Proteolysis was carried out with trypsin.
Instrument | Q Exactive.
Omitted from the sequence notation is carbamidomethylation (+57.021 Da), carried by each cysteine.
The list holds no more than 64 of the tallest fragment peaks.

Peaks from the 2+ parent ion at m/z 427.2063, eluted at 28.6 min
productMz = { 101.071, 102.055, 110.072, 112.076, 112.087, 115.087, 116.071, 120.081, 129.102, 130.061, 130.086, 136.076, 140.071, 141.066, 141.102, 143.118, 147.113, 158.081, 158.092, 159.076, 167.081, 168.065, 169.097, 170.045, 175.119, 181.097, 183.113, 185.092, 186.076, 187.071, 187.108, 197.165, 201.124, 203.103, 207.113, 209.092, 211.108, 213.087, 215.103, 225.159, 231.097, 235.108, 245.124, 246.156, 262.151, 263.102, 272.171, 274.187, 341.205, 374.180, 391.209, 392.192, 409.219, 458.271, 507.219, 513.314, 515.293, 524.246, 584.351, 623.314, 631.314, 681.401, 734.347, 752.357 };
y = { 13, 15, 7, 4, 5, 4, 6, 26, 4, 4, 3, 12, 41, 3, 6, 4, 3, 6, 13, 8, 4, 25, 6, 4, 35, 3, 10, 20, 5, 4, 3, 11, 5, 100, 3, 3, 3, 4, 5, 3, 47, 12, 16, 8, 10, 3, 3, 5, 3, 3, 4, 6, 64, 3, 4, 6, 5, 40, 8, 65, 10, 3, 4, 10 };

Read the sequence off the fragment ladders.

The precursor's neutral mass is 852.398 Da, given m/z 427.2063 and charge 2+.

y ladder as read from the C-terminus, with water plus a proton (19.018) as the base:
y1 175.119: +156.101 = R
y2 262.151: +87.032 = S
y3 409.219: +147.068 = F
y4 524.246: +115.027 = D
y5 623.314: +99.068 = V
y6 752.357: +129.043 = E
From the final y ion to the whole peptide (MH+): 101.05 = T

The peptide assignment is TEVDFSR, for which the calculated mass is 852.398 Da.

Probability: 99%
Fragment annotation:
imm(E)	102.055
imm(R-NH3)	112.087
imm(F)	120.081
y1-NH3	158.092
y1	175.119
int(VD-CO)	187.108
a2	203.103
int(FS-CO)	207.113
b2-H2O	213.087
int(VD)	215.103
b2	231.097
int(FS)	235.108
y2-NH3	245.124
y2	262.151
int(DF)	263.102
y3-H2O	391.209
y3-NH3	392.192
y3	409.219
y4-NH3	507.219
y4	524.246
y5	623.314
y6-H2O	734.347
y6	752.357